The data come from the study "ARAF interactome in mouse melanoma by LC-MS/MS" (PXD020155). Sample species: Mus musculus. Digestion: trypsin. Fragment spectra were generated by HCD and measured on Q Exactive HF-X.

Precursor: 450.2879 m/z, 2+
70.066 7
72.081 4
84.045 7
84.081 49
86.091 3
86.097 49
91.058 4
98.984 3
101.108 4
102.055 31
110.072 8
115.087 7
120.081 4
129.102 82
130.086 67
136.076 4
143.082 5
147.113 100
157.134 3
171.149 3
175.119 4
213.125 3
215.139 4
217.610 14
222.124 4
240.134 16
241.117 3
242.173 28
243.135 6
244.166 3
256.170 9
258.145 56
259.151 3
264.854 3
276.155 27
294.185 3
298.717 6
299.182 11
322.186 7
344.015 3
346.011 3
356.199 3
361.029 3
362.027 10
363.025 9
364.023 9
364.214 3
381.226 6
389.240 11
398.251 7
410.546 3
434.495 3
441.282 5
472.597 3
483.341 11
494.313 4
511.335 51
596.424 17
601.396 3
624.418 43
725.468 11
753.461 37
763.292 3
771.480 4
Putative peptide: AARVIIEK (prob. 99%)
PTMs: none; Share of listed intensity explained: 79%; Bond coverage: 6 of 7; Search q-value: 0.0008; From protein: Small ribosomal subunit protein eS17 (Rps17, P63276)
Peak identities: 72.08 V immonium; 84.05 E-H2O immonium; 84.08 K-NH3 immonium; 86.10 L/I immonium; 101.11 K immonium; 102.06 E immonium; 115.09 a(2); 129.10 y(1)-H2O; 130.09 y(1)-NH3; 143.08 b(2); 147.11 y(1); 215.14 int. IE-CO; 243.14 int. IE; 256.17 b(5)(2+); 258.15 y(2)-H2O; 276.16 y(2); 299.18 b(3); 381.23 b(4)-NH3; 389.24 y(3); 398.25 b(4); 441.28 parent-H2O(2+); 483.34 a(5); 494.31 b(5)-NH3; 511.34 b(5); 596.42 a(6); 601.40 y(5); 624.42 b(6); 725.47 a(7); 753.46 b(7)